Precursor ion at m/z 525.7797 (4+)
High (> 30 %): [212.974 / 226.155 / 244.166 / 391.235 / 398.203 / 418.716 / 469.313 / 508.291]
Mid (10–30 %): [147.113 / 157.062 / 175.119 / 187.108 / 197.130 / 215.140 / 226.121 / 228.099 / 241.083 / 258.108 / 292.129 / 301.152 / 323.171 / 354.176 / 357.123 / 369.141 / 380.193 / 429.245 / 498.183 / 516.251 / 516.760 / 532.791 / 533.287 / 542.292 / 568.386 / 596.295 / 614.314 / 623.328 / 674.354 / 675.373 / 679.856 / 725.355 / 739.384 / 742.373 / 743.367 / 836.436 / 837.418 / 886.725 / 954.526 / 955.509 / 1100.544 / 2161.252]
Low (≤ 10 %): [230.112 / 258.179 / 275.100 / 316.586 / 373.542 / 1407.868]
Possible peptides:
1. NKELEQLYQEQEVPKPK [99%]
Formula: C93H150N24O31; Mass error: -0.1 ppm; Intensity explained: 28%; Backbone bonds with an ion: 8 of 16; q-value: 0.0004; Organism: Bos taurus; Neutral mass: 2099.090 Da
Assigned peaks: 147.113: y1, 226.121: b2-NH3, 226.155: y2-H2O, 244.166: y2, 354.176: b3-H2O, 469.313: y4, 532.791: y9-H2O++, 533.287: y9-NH3++, 568.386: y5, 614.314: b5, 623.328: y10++, 742.373: b6, 954.526: y8

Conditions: The sample is from Bos taurus. Sample details: strain: German Holstein; material: kidney cortex and medulla; medium: total mixed ration, 15% crude protein. Proteolysis was carried out with trypsin. Measurements were performed with Q Exactive HF as the instrument.